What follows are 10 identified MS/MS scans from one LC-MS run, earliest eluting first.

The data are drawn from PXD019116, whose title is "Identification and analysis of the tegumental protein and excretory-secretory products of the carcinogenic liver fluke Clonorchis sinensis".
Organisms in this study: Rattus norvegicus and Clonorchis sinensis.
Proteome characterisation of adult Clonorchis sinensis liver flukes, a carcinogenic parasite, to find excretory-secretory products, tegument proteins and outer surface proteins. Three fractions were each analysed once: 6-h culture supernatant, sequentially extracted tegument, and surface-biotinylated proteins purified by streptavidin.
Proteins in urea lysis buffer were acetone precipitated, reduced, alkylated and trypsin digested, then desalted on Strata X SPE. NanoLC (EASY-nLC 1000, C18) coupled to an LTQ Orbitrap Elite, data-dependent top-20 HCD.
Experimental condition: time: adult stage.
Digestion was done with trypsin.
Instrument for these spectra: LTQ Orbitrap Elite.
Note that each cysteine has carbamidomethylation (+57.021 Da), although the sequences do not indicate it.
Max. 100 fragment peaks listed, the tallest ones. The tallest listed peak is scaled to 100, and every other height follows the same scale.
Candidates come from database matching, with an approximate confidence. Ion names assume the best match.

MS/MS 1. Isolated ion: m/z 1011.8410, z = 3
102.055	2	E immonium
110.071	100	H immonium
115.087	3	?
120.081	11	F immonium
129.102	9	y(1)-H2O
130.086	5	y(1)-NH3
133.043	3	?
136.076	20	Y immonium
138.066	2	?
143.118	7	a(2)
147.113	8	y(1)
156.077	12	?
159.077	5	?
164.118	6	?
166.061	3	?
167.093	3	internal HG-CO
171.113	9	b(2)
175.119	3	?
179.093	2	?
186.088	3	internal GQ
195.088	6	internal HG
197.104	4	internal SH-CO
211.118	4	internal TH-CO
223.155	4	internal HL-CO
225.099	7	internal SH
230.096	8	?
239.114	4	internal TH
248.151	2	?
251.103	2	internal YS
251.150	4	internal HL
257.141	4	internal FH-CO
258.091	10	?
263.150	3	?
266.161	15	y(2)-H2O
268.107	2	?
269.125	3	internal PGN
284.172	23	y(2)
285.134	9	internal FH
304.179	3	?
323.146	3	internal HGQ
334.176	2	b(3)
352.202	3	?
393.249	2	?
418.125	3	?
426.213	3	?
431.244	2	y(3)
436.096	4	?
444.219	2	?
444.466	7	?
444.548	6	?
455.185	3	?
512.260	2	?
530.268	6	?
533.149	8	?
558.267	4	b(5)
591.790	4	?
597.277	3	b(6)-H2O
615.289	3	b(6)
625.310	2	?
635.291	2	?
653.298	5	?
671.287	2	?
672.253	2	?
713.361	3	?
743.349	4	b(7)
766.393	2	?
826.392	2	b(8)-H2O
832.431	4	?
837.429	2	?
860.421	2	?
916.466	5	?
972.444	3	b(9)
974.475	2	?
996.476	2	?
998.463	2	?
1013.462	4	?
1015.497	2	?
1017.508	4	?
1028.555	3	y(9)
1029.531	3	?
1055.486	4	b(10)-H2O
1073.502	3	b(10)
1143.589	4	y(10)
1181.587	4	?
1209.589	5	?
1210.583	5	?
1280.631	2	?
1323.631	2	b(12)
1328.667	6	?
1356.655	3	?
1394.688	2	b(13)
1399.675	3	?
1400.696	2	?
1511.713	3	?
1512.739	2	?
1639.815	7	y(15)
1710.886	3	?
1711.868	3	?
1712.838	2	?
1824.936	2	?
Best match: VAYSHGQTQTHLAPGNIDDRVEAAAFHK (confidence 99%)
Bonds covered: 14 of 27

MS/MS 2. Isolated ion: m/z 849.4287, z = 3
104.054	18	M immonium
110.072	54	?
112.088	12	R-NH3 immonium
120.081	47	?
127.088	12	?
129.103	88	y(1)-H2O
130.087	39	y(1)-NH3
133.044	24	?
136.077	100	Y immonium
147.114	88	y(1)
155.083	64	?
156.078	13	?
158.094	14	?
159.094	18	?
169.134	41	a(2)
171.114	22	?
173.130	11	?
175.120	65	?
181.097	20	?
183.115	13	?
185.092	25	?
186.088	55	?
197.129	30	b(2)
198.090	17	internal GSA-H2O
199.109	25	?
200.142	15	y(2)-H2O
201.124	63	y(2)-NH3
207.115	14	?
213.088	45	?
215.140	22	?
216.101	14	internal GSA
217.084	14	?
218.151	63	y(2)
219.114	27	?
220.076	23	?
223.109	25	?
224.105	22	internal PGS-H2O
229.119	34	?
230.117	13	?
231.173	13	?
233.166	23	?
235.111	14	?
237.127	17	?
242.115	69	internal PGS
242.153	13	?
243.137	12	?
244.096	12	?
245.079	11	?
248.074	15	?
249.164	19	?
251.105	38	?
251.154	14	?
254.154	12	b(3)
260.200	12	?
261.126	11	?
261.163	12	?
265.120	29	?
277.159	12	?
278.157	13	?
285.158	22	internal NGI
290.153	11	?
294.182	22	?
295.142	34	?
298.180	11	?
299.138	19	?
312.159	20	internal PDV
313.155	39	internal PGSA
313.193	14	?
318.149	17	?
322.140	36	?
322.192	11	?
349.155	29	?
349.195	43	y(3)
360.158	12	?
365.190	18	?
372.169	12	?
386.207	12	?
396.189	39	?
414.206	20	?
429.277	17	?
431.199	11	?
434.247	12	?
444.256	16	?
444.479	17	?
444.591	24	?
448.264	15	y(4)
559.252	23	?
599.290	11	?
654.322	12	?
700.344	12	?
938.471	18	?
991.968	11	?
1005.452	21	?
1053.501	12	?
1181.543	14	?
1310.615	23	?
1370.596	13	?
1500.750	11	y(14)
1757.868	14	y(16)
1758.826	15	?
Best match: VPGSATYIEQDNGIRPSTPDVMAK (confidence 90%)
Bonds covered: 8 of 23

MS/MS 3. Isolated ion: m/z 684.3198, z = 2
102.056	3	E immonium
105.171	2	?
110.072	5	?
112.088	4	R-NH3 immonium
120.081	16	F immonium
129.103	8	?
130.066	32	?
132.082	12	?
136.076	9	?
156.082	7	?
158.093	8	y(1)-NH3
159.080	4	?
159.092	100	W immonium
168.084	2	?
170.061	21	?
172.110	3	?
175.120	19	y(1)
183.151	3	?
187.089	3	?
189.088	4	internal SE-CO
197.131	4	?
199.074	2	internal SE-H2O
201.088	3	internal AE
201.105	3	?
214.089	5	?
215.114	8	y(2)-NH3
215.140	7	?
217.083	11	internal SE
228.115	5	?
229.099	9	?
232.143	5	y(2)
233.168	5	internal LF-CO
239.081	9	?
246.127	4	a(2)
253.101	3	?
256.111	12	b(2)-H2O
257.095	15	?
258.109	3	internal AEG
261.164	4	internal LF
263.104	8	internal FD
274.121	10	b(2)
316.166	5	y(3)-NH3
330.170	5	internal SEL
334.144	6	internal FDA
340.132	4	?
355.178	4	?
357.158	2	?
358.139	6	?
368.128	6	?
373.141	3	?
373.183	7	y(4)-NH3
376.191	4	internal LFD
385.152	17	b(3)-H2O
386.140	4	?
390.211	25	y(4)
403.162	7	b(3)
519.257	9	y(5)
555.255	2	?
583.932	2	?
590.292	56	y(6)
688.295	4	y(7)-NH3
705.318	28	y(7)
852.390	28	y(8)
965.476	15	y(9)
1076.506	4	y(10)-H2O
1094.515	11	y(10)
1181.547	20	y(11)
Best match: WSELFDAEGTGR (confidence 99%)
Bonds covered: 10 of 11

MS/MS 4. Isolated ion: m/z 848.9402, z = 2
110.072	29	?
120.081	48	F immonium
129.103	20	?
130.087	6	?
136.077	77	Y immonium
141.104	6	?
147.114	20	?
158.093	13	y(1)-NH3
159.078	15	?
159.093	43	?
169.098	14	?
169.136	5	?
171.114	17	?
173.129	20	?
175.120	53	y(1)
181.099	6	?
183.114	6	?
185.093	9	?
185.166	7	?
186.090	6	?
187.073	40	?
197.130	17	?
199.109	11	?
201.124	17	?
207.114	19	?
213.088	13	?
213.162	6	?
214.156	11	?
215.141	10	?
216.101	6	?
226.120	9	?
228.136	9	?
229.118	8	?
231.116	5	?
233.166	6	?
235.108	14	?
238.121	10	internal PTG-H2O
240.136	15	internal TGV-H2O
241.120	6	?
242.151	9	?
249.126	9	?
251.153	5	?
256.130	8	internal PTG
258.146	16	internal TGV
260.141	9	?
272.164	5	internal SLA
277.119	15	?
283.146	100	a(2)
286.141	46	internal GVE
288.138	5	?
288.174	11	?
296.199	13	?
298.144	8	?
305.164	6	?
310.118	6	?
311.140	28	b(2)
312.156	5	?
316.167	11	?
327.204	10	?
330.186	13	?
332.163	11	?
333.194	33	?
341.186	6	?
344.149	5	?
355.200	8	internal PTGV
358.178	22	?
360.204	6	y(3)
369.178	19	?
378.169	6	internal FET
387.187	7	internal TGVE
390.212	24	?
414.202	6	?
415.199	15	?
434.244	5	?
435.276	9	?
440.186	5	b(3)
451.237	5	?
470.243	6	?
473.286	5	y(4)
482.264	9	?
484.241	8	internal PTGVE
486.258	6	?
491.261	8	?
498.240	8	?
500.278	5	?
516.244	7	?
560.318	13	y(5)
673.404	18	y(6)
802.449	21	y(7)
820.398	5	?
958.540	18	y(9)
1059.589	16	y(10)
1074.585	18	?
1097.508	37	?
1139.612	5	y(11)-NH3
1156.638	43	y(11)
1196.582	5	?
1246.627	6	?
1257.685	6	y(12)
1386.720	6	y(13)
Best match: YFETPTGVELSLANR (confidence 99%)
Bonds covered: 11 of 14

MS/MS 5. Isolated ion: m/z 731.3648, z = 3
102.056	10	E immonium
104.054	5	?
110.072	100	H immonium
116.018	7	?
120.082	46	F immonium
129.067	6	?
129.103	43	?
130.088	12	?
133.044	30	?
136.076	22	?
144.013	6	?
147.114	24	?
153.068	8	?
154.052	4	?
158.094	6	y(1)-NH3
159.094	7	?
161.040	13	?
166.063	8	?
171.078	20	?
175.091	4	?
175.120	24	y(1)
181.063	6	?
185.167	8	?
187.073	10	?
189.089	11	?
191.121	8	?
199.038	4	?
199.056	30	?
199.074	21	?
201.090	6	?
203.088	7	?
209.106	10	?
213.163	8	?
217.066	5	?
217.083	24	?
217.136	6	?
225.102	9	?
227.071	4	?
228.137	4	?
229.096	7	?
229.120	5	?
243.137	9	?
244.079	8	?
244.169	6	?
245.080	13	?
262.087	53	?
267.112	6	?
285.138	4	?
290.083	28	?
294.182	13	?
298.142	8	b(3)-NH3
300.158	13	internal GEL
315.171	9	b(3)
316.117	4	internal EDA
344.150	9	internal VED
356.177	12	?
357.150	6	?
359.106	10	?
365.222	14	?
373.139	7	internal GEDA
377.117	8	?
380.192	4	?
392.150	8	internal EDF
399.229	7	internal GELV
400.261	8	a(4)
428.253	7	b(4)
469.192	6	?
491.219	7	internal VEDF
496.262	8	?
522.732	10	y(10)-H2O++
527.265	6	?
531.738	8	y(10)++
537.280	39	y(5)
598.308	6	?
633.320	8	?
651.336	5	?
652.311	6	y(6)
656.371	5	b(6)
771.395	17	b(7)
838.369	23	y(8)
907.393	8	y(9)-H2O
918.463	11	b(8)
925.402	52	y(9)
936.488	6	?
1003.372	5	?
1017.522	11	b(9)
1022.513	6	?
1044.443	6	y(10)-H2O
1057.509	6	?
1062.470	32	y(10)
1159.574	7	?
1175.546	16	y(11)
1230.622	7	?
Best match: KGELVEDFVIHSGEDAFGSR (confidence 99%)
Bonds covered: 12 of 19
Likely co-fragmented peptide: CESEANNGVAHFLEHMAFK (3+), giving 147.114 -> y(1), 290.083 -> b(2), 294.182 -> y(2), 365.222 -> y(3), 377.117 -> b(3), 496.262 -> y(4), 633.320 -> y(5), 1022.513 -> y(8), 1159.574 -> y(9), 1230.622 -> y(10)

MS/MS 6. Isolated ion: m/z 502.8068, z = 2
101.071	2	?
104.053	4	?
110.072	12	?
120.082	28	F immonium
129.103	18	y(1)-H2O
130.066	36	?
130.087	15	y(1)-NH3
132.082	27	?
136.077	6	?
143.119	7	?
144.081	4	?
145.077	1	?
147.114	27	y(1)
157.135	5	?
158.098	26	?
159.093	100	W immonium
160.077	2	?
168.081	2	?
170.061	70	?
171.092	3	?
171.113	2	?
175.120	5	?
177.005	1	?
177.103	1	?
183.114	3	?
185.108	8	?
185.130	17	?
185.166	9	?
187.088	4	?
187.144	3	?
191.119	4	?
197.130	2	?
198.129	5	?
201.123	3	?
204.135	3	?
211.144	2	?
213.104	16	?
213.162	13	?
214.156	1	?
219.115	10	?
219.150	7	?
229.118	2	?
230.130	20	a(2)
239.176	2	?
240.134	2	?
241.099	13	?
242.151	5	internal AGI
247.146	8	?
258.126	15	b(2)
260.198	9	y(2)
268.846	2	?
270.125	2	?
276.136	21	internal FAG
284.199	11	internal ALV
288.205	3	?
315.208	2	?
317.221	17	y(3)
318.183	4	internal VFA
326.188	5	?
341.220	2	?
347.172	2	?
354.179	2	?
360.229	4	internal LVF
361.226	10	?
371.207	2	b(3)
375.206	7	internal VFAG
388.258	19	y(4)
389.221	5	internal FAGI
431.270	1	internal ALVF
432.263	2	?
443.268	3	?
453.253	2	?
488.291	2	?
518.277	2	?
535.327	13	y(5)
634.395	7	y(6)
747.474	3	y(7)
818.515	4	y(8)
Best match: WALVFAGIK (confidence 99%)
Bonds covered: 8 of 8

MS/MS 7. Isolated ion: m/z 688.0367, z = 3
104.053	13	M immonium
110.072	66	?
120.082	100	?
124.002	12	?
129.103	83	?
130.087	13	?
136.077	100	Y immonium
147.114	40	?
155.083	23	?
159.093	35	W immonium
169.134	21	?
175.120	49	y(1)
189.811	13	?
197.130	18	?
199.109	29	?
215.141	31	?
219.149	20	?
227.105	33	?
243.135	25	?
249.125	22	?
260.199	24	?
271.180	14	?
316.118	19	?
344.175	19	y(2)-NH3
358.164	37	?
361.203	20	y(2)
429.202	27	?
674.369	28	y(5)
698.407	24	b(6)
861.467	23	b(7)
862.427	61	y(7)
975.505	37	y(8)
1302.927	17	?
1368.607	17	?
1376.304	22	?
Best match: KVEVLEYPELGMEAIWR (confidence 90%)
Bonds covered: 7 of 16

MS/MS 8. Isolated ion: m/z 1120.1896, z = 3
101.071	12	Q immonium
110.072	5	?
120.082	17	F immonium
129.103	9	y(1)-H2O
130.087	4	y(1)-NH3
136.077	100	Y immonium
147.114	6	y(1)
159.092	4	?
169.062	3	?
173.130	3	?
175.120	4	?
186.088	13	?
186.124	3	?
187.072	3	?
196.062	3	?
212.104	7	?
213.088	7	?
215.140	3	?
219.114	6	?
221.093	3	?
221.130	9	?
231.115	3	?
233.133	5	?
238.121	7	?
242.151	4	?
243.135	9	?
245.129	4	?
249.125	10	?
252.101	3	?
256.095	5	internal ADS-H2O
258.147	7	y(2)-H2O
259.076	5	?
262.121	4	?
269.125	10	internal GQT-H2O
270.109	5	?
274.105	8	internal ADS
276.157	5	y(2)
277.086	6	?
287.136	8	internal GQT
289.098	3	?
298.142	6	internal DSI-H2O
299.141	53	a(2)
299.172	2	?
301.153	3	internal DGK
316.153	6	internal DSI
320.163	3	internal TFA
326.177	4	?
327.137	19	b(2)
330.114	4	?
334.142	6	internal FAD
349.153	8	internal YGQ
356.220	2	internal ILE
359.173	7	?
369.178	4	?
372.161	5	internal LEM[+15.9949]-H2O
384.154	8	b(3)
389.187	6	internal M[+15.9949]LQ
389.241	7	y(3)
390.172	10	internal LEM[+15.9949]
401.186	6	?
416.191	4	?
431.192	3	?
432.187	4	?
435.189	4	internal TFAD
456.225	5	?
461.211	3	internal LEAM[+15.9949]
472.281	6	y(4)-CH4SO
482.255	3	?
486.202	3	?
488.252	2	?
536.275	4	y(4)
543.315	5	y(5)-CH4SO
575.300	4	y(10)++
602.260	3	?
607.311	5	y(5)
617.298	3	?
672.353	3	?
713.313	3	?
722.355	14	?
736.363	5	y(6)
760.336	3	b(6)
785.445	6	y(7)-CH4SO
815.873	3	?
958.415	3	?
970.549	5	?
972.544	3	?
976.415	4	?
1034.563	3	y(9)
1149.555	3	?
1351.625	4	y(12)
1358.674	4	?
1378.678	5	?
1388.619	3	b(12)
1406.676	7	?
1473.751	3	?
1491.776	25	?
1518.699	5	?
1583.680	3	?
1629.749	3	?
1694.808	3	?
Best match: YYGQTFADSILEM[+15.9949]LQCASDDGKLEAM[+15.9949]LEK (confidence 90%)
Bonds covered: 13 of 28

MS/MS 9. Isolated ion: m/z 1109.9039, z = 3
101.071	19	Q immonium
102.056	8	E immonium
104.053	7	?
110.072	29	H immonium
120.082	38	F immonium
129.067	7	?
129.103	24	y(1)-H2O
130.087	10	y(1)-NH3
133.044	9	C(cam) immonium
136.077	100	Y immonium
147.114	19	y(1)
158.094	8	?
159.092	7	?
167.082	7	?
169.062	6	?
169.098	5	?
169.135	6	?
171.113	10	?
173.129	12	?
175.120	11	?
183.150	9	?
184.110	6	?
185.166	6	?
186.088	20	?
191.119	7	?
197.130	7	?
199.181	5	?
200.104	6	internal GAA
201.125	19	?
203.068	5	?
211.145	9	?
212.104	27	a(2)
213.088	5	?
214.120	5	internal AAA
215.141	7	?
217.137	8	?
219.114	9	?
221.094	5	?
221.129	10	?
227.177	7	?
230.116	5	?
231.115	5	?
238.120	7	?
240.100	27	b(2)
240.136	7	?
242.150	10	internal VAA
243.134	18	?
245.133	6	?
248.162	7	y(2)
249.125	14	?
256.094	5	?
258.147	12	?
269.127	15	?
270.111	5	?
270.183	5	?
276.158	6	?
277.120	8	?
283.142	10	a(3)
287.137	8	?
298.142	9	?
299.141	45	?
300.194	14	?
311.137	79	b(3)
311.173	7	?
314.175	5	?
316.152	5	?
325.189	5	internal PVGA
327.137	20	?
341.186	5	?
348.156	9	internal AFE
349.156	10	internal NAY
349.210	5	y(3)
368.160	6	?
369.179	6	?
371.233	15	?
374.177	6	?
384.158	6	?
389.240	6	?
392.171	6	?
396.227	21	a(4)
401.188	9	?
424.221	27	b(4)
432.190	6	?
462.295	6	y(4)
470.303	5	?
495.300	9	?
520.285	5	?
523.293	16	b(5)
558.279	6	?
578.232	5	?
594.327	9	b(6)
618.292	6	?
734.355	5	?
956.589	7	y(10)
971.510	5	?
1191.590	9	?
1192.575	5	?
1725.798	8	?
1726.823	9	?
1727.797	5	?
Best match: [-17.0265]-QQALVAAAFEAQANAYCPISHFPVGAAVLTTK (confidence 90%)
Bonds covered: 10 of 31

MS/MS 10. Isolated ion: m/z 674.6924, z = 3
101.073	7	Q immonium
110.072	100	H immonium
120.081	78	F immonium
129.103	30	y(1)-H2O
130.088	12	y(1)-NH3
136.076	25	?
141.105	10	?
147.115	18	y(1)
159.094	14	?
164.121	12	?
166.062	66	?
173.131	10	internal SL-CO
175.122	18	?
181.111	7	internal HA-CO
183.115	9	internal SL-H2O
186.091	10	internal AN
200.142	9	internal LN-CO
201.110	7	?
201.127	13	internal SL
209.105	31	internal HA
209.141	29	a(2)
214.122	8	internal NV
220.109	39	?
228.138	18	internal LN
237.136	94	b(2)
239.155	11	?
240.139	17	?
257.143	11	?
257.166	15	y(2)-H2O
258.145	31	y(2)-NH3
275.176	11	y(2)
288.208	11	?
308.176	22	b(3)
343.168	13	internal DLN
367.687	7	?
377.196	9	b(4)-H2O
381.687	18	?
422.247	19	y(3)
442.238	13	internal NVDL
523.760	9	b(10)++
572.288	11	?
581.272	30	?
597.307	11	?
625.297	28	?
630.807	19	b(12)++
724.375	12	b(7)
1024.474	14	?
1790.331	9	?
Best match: VHASLTDHANVDLNIFQK (confidence 90%)
Bonds covered: 8 of 17